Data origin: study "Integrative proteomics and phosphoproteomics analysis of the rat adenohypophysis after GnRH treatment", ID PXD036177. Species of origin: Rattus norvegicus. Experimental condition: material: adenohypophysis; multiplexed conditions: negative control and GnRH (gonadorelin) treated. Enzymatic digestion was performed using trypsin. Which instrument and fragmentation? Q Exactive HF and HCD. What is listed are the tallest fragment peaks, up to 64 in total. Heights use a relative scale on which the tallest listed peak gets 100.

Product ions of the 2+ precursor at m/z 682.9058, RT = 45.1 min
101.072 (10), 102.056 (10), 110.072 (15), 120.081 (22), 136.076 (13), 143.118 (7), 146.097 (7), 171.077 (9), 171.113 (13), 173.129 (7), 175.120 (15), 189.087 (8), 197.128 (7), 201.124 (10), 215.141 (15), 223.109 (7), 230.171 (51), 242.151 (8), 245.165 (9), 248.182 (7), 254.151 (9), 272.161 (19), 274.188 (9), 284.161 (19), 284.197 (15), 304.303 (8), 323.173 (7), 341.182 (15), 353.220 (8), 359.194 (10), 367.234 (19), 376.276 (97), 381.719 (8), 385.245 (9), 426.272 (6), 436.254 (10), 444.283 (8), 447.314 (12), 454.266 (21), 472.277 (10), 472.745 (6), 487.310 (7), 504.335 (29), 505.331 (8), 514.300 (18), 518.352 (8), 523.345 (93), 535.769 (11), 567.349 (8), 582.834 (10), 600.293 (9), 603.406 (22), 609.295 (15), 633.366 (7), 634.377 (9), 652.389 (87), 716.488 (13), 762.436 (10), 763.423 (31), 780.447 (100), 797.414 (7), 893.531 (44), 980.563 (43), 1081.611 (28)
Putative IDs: {"LGITSLQEFK(tmt)": "99%"}
Calculated mass: 1363.7914 Da
Precursor error: +4.1 ppm
Backbone bonds with an ion: 8 of 9
Protein match: Tumor protein D52 (Tpd52, A0ABK0LBP7)
Organism: Rattus norvegicus
Peaks accounted for: 101.072 -> imm(Q); 102.056 -> imm(E); 120.081 -> imm(F); 143.118 -> a2; 171.077 -> internal-TS-H2O; 171.113 -> b2; 173.129 -> internal-SL-CO; 189.087 -> internal-TS; 197.128 -> internal-IT-H2O; 201.124 -> internal-SL; 215.141 -> internal-IT; 230.171 -> intact tag; 242.151 -> internal-LQ; 254.151 -> internal-GIT-H2O; 272.161 -> internal-GIT; 284.197 -> b3; 359.194 -> internal-GITS; 367.234 -> b4-H2O; 376.276 -> y1; 385.245 -> b4; 444.283 -> a5; 454.266 -> b5-H2O; 472.277 -> b5; 505.331 -> y2-H2O; 523.345 -> y2; 567.349 -> b6-H2O; 634.377 -> y3-H2O; 652.389 -> y3; 762.436 -> y4-H2O; 763.423 -> y4-NH3; 780.447 -> y4; 893.531 -> y5; 980.563 -> y6; 1081.611 -> y7